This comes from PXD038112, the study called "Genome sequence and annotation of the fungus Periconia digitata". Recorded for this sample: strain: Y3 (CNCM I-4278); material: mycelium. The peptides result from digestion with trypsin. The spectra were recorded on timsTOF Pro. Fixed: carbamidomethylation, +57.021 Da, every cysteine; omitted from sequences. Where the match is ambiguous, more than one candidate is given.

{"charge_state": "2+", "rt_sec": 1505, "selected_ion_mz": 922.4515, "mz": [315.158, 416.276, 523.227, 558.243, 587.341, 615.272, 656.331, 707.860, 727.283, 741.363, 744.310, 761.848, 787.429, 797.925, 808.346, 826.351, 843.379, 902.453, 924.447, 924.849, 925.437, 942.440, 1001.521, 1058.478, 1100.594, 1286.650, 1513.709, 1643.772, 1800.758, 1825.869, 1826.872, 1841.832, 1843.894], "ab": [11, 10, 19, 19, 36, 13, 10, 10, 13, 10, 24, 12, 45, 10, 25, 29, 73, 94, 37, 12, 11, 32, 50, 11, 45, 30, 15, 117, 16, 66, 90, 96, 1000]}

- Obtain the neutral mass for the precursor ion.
  In daltons, 1842.888, from (m/z − 1.00728) × 2.

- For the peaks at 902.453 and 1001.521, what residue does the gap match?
  The match is valine (V): gap 99.068, residue mass 99.068.

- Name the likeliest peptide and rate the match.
  1. TVNDQGEVVDAEGNVLGK (confidence 99%)

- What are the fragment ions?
  416.276 y4; 558.243 b5; 587.341 y6; 615.272 b6; 707.860 y14^2+; 727.283 b7-NH3; 744.310 b7; 787.429 y8; 826.351 b8-NH3; 843.379 b8; 902.453 y9; 924.447 b9-H2O; 925.437 b9-NH3; 942.440 b9; 1001.521 y10; 1100.594 y11; 1286.650 y13; 1643.772 y16; 1843.894 precursor

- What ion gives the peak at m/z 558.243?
  m/z 558.243 is b5: the first 5 residues (TVNDQ), charge 1+.

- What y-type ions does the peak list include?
  y4, y6, y8, y9, y10, y11, y13, y14 and y16.

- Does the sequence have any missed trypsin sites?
  There are none.

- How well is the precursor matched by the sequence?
  m/z calculated: 922.4552. Resulting error: -4.1 ppm.